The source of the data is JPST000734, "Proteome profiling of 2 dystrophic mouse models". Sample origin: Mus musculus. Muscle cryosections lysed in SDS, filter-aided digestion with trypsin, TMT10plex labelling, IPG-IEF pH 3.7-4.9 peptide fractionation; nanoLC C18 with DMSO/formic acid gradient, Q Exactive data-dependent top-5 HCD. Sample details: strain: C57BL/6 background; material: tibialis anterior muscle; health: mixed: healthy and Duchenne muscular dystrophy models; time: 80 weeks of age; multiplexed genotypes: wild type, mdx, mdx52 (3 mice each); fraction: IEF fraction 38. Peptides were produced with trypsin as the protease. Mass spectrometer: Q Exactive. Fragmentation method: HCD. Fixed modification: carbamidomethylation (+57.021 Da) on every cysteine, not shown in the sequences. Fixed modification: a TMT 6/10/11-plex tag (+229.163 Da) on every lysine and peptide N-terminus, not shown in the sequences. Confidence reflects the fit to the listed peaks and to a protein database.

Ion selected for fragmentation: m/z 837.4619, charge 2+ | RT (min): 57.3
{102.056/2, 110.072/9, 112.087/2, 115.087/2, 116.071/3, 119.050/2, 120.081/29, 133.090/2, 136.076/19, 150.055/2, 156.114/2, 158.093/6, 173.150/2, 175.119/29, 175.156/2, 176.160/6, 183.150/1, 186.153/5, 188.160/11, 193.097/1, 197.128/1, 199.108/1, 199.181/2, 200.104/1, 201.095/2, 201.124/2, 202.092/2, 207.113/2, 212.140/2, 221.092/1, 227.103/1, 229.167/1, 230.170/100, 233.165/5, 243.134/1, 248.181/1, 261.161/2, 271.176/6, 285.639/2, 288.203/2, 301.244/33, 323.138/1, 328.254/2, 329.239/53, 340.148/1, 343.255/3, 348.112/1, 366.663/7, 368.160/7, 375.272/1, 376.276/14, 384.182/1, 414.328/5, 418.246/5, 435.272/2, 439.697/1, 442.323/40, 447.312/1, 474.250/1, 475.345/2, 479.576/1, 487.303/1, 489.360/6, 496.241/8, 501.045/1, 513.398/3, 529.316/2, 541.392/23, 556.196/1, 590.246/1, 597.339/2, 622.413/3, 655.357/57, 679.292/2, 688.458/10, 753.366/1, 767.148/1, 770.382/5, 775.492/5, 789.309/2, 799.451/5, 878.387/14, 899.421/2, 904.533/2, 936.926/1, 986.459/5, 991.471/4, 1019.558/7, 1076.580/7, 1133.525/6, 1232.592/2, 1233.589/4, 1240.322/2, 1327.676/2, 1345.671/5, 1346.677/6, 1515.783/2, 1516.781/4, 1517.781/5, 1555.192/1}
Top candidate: VLVFSEDGYFLR [firm, 99%]
Elemental formula: C77[13C]4H121N16[15N]O21
Calculated monoisotopic mass: 1672.9027 Da
Precursor error: +3.9 ppm
Intensity explained: 73%
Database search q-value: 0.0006
Protein match: NHL repeat-containing protein 3 (Nhlrc3, Q8CCH2)
Protein positions: 87-98
Species: Mus musculus
Measured neutral mass: 1672.909 Da
Order not shown by the fragments: none
Annotation: 230.170 intact tag; 655.357 y5+; 329.239 b1+; 442.323 b2+; 301.244 a1+; 120.081 imm. F; 175.119 y1+; 541.392 b3+; 136.076 imm. Y; 688.458 b4+; 1019.558 b7+; 368.160 int GYF; 1076.580 b8+; 271.176 y2-NH3+; 1346.677 y11+ iso1; 158.093 y1-NH3+; 1133.525 y9+; 233.165 int FL-CO; 770.382 y6+; 414.328 a2+; 418.246 y3-NH3+; 1345.671 y11+; 775.492 b5+; 986.459 y8+; 513.398 a3+; 1232.592 y10+; 1327.676 y11-H2O+; 112.087 imm. R-NH3; 102.056 imm. E; 899.421 y7+; 904.533 b6+; 261.161 int FL; 435.272 y3+; 288.203 y2+; 193.097 int GY-CO; 221.092 int GY